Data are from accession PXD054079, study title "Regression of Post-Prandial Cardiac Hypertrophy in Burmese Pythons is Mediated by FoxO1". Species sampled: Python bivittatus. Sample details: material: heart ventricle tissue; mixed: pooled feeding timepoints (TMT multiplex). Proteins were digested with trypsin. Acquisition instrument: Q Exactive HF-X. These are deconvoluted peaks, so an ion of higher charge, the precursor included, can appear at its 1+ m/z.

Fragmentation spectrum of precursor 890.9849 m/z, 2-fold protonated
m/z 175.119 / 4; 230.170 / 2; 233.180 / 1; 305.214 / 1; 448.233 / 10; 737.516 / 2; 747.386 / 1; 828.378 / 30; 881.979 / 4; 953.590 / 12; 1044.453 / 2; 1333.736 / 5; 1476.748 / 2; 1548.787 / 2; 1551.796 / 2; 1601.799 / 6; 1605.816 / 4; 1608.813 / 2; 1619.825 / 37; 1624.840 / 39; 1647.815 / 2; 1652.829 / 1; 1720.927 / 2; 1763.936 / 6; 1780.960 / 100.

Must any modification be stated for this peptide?
Yes, it bears a TMTpro tag on the N-terminus, a TMTpro tag on K1 and carbamidomethylation on C7.

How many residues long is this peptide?
Residue count: 9.

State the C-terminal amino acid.
It is arginine (R).

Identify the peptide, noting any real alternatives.
[+304.2071]-K[+304.2071]TDHQDC[+57.0215]IR
How sure: 0.99

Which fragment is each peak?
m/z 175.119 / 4 y1; 230.170 / 2 unknown; 233.180 / 1 unknown; 305.214 / 1 tag ion; 448.233 / 10 y3; 737.516 / 2 b1; 747.386 / 1 b7++; 828.378 / 30 y6; 881.979 / 4 precursor-H2O++; 953.590 / 12 b3; 1044.453 / 2 y8; 1333.736 / 5 b6; 1476.748 / 2 b7-NH3; 1548.787 / 2 unknown; 1551.796 / 2 unknown; 1601.799 / 6 unknown; 1605.816 / 4 unknown; 1608.813 / 2 unknown; 1619.825 / 37 unknown; 1624.840 / 39 unknown; 1647.815 / 2 unknown; 1652.829 / 1 unknown; 1720.927 / 2 unknown; 1763.936 / 6 unknown; 1780.960 / 100 precursor.

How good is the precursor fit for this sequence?
Against the calculated m/z of 890.9846, the error is +0.3 ppm.

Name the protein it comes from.
Ovotransferrin-like isoform X1 (LOC103064616, A0A9F2WCU5), residues 60 to 68 (shared; other genes: 1).

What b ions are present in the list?
b1, b3, b6 and b7.